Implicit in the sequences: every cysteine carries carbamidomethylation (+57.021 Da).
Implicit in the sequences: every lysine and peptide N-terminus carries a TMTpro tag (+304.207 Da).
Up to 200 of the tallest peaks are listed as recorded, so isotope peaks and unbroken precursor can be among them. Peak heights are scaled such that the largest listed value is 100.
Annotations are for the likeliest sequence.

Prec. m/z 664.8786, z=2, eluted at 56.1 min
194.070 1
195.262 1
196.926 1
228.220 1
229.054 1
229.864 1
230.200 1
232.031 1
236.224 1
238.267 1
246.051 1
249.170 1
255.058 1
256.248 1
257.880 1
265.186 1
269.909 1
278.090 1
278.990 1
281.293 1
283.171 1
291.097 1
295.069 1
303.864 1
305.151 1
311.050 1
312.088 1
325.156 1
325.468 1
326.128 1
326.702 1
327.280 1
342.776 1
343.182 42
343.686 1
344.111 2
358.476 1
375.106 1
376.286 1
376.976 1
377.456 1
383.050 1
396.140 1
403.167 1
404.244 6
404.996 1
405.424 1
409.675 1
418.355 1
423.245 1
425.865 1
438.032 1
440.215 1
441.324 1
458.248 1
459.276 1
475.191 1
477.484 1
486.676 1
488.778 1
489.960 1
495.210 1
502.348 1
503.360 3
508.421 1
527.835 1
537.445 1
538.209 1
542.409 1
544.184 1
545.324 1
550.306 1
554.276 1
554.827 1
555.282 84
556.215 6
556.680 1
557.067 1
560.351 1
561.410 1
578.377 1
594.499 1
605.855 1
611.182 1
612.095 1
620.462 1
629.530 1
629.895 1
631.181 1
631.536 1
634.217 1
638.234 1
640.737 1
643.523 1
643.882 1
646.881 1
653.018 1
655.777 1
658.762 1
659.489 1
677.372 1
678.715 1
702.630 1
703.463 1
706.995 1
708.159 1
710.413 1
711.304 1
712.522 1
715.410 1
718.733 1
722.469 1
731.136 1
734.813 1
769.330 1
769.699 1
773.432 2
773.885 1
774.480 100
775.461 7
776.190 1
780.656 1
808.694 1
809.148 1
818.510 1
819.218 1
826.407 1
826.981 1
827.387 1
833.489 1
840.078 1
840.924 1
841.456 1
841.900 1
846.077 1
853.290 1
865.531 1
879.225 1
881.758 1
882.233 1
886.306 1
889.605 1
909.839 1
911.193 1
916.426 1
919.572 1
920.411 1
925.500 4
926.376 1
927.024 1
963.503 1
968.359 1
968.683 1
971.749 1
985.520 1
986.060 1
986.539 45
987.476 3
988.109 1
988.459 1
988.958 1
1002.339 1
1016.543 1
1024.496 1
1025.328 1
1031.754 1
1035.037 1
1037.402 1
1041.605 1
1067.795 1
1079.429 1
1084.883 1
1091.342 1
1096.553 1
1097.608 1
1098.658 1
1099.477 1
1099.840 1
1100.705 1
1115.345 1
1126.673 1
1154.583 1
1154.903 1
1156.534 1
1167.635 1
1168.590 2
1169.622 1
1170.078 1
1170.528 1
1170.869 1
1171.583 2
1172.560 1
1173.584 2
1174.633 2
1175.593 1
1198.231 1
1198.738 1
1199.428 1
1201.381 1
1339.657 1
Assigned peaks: y4 at 458.248, y5 at 555.282, y8 at 826.407, y9 at 925.500, b2 at 503.360, b3 at 560.351, b5 at 774.480, b7 at 986.539, y4-H2O at 440.215, a1 at 376.286
Leading candidate: VVGVDPDPAR
Certainty: very high, 99%
PTMs: only the fixed ones
Formula: C52[13C]7H98N14[15N]2O18
Monoisotopic mass: 1327.7421 Da
Explained intensity: 69%
Bonds covered: 6 of 9
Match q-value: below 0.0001
Protein match: Myo-inositol 2-dehydrogenase (KY5_0161c, A0A291Q0G0)
Position in protein: 197-206
Taxon: Streptomyces formicae
Observed mass: 1327.743 Da
Order not fixed by the main ion series: V4-D5, P8-R10

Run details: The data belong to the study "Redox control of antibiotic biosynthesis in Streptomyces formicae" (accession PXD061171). The sample was prepared from Streptomyces formicae. Conditions of this sample: material: whole-cell biomass; medium: SFM agar; time: 5 days growth. Cleaved with trypsin. Instrument: Orbitrap Eclipse; fragmentation: CID.